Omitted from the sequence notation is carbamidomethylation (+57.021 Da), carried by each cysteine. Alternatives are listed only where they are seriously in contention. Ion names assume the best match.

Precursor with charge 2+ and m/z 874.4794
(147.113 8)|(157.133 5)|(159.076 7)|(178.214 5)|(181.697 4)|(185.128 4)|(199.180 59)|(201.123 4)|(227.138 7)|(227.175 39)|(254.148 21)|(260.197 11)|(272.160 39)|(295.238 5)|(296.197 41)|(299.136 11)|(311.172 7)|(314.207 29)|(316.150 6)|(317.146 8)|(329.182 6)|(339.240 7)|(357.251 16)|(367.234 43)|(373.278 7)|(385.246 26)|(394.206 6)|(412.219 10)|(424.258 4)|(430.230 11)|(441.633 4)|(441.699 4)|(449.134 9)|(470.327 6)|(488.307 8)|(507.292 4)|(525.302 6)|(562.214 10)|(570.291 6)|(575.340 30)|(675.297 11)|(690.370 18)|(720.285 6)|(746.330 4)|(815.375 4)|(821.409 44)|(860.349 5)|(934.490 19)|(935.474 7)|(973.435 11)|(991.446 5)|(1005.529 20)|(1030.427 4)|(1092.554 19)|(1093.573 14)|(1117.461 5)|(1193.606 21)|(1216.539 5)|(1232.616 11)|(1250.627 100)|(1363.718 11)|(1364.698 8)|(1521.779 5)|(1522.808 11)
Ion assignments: 147.113 (y1); 260.197 (y2); 373.278 (y3); 488.307 (y4); 575.340 (y5); 690.370 (y6); 821.409 (y7); 934.490 (y8); 1005.529 (y9); 1092.554 (y10); 1193.606 (y11); 1250.627 (y12); 1363.718 (y13); 1521.779 (y15); 227.175 (b2); 314.207 (b3); 385.246 (b4); 1232.616 (y12-H2O); 296.197 (b3-H2O); 367.234 (b4-H2O); 199.180 (a2); 357.251 (a4); 157.133 (int. AI-CO); 159.076 (int. SA); 185.128 (int. AI); 201.123 (int. LS); 254.148 (int. LSA-H2O); 272.160 (int. LSA); 316.150 (int. SDL); 317.146 (int. GTSA); 329.182 (int. SAIG); 449.134 (int. MDSD)
Sequence: LLSAIGTSAIMDSDLLK (firm, 99%)
Modified residues: none; Elemental formula: C76H134N18O26S; Precursor error: +0.3 ppm; Share of listed intensity explained: 76%; Backbone bonds with an ion: 15 of 16; Neutral mass: 1746.944 Da; Order not fixed by the main ion series: none

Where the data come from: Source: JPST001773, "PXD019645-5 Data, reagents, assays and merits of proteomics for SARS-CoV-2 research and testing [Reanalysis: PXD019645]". The digest was prepared with trypsin. Analysis was carried out on Orbitrap Fusion Lumos.